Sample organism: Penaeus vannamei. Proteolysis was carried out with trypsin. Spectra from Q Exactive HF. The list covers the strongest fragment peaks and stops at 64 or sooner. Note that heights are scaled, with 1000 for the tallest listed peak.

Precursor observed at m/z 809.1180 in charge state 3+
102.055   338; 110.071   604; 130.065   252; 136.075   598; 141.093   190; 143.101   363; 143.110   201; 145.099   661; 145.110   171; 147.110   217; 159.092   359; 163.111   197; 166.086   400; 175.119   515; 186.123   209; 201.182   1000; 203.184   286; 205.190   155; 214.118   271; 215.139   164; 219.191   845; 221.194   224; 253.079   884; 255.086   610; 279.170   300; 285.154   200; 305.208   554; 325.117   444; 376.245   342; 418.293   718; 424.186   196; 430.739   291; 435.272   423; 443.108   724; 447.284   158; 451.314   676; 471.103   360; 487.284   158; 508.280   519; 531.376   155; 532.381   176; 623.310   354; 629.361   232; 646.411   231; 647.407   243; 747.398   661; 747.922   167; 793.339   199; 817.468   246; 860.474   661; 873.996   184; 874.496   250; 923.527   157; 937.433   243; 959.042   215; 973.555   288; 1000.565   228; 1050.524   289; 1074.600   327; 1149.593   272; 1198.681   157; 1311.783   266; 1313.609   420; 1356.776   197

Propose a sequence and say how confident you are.
(itraq8)-AAGENIIVNAVHPGVVATELF
How sure: 0.99

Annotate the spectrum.
y1 166.086 | y2 279.170 | b1 376.245 | b2 447.284 | b5 747.398 | b6 860.474 | b7 973.555 | b11 1356.776 | b15^2 873.996 | b16^2 923.527 | b17^2 959.042 | b18-H2O^2 1000.565 | Imm-E 102.055 | Imm-H 110.071 | b15^2 isotope 874.496

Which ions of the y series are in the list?
y1 and y2.

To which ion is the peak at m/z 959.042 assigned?
m/z 959.042 represents b17^2, namely the first 17 residues (AAGENIIVNAVHPGVVA), charge 2+.

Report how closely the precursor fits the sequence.
Since the calculated m/z is 809.1179, the error works out to +0.1 ppm.